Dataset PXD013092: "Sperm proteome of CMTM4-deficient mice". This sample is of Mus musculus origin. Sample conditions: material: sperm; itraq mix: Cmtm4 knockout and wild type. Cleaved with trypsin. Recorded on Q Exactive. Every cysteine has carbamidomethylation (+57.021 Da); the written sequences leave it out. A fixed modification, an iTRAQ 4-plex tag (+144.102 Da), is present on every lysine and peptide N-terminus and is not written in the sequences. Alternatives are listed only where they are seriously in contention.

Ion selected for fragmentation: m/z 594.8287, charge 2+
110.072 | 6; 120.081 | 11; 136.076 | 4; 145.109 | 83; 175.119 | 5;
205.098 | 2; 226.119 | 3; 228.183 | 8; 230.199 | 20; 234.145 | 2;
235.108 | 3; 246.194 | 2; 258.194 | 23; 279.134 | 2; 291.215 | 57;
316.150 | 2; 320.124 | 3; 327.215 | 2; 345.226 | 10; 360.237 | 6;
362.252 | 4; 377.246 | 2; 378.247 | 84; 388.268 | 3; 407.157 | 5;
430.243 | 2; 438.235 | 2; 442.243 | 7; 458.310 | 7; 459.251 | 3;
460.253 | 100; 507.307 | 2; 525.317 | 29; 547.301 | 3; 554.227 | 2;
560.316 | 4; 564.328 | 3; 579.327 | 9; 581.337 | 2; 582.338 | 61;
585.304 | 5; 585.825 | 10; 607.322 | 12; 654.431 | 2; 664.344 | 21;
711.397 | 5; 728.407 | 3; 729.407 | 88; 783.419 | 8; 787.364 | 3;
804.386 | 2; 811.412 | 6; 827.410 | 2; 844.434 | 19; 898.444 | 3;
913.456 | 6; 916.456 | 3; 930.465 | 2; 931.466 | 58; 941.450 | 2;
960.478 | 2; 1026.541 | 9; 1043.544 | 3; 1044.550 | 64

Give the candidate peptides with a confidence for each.
LSDFGFSK
Assignment confidence: secure, 99%

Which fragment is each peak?
immonium F 120.081
cleaved tag 145.109
int FG 205.098
a1 230.199
int FS 235.108
b1 258.194
y1 291.215
int DFG 320.124
b2-H2O 327.215
b2 345.226
y2-H2O 360.237
y2 378.247
int SDFG 407.157
b3-H2O 442.243
b3 460.253
y3-H2O 507.307
y3 525.317
y4-H2O 564.328
a4 579.327
y4 582.338
p-H2O 2+ 585.825
b4 607.322
b5 664.344
y5-H2O 711.397
y5 729.407
a6 783.419
b6 811.412
y6-NH3 827.410
y6 844.434
b7 898.444
y7-H2O 913.456
y7 931.466

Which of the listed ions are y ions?
y1, y2, y3, y4, y5, y6 and y7.